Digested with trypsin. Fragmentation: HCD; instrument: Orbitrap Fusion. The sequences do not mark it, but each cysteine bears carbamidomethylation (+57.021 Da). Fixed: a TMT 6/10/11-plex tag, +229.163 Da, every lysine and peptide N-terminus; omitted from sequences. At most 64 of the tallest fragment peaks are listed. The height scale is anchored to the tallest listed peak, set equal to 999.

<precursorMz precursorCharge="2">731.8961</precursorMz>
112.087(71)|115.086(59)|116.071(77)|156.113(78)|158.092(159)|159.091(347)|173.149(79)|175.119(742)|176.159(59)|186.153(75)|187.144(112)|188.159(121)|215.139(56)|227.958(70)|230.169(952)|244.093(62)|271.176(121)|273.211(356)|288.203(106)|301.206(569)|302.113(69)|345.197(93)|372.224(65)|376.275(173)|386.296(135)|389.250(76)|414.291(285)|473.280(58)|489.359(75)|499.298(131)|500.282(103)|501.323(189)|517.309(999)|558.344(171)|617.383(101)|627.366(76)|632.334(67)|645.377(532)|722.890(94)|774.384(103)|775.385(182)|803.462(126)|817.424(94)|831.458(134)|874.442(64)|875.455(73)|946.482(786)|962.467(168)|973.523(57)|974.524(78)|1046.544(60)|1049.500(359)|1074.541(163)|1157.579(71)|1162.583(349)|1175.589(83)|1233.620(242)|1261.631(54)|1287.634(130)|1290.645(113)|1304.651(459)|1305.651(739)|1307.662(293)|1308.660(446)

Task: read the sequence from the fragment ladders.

The precursor has m/z 731.8961 and charge 2+, which gives a neutral mass of 1461.778 Da.

y series | from C-terminus | start H2O + H+ (19.018):
y1 175.119: +156.101 = R
y2 288.203: +113.084 = L/I
y3 389.250: +101.047 = T
y4 517.309: +128.059 = Q
y5 632.334: +115.025 = D
y 962.467: +330.133 = a gap, left open
y 1049.500: +87.033 = S
y 1162.583: +113.083 = L/I
Difference between MH+ and the last y ion: 300.20 = A with the terminal +229.16

Reading the b ions from the N-terminus, with a proton (1.007) as the start:
b1 301.206: +300.199 = A with the terminal +229.16
b2 414.291: +113.085 = L/I
b3 501.323: +87.032 = S
b4 558.344: +57.021 = G
b5 645.377: +87.033 = S
b6 831.458: +186.081 = W
b7 946.482: +115.024 = D
b8 1074.541: +128.059 = Q
b9 1175.589: +101.048 = T
Mass difference, last b ion to MH+ minus H2O: 269.19 = a gap (could be L/I + R, in either order)

The assignment is ALSGSWDQTLR, and calculation gives its mass as 1461.778 Da. The masses do not tell L from I, so that choice is not read from the ladders.

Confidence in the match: very strong, 99%
Ion assignments:
| m/z | ion |
|---|---|
| 112.087 | R-NH3 immonium |
| 158.092 | y1-NH3 |
| 159.091 | W immonium |
| 175.119 | y1 |
| 187.144 | internal TL-CO |
| 215.139 | internal TL |
| 230.169 | whole tag |
| 244.093 | internal DQ |
| 271.176 | y2-NH3 |
| 273.211 | a1 |
| 288.203 | y2 |
| 301.206 | b1 |
| 302.113 | internal WD |
| 372.224 | y3-NH3 |
| 386.296 | a2 |
| 389.250 | y3 |
| 414.291 | b2 |
| 499.298 | y4-H2O |
| 500.282 | y4-NH3 |
| 501.323 | b3 |
| 517.309 | y4 |
| 558.344 | b4 |
| 617.383 | a5 |
| 627.366 | b5-H2O |
| 632.334 | y5 |
| 645.377 | b5 |
| 722.890 | prec-H2O++ |
| 803.462 | a6 |
| 831.458 | b6 |
| 946.482 | b7 |
| 962.467 | y8 |
| 1046.544 | a8 |
| 1049.500 | y9 |
| 1074.541 | b8 |
| 1157.579 | b9-H2O |
| 1162.583 | y10 |
| 1175.589 | b9 |